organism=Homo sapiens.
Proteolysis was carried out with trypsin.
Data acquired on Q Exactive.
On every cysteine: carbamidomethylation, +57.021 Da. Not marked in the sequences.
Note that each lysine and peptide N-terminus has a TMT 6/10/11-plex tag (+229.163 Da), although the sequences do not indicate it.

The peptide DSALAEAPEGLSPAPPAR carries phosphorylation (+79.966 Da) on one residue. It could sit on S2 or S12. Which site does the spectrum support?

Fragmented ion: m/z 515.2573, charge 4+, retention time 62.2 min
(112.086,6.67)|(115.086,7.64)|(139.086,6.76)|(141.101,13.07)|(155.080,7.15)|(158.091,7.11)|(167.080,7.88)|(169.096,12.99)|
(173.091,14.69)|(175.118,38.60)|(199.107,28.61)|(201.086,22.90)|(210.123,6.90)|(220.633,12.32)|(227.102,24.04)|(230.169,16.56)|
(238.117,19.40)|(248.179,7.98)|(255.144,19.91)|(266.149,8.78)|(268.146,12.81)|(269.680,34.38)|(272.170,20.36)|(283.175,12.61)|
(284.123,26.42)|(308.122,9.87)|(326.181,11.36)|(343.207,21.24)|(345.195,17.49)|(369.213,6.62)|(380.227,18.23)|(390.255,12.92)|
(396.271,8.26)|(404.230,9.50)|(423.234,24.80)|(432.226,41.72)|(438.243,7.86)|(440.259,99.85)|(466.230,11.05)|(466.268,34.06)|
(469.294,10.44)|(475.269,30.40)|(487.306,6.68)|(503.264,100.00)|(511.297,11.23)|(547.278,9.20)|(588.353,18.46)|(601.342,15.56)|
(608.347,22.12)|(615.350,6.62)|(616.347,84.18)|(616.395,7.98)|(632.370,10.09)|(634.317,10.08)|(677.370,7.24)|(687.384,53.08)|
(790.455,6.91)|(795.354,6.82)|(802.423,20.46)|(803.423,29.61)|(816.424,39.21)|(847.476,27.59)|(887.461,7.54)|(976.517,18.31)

b3 at 503.264, b4 at 616.347 and b5 at 687.384: consistent with S12, not with S2. The modification resides on S12; written in full, DSALAEAPEGLS[Phospho]PAPPAR.

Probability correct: 98%
Assigned peaks:
- imm(R-NH3), 112.086
- int(AP-CO), 141.101
- y1-NH3, 158.091
- int(AP), 169.096
- int(AE-CO), 173.091
- y1, 175.118
- int(PE-CO), 199.107
- int(AE), 201.086
- y4^2, 220.633
- int(PE), 227.102
- cleaved tag, 230.169
- int(PAP), 266.149
- int(PEG), 284.123
- y3-NH3, 326.181
- y3, 343.207
- b1, 345.195
- a2, 404.230
- y4-NH3, 423.234
- b2, 432.226
- y4, 440.259
- a3, 475.269
- b3, 503.264
- y5, 511.297
- a4, 588.353
- y6, 608.347
- b4, 616.347
- y7-H3PO4, 677.370
- b5, 687.384
- y8-H3PO4, 790.455
- b6, 816.424
- y9-H3PO4, 847.476
- b7, 887.461
- y10-H3PO4, 976.517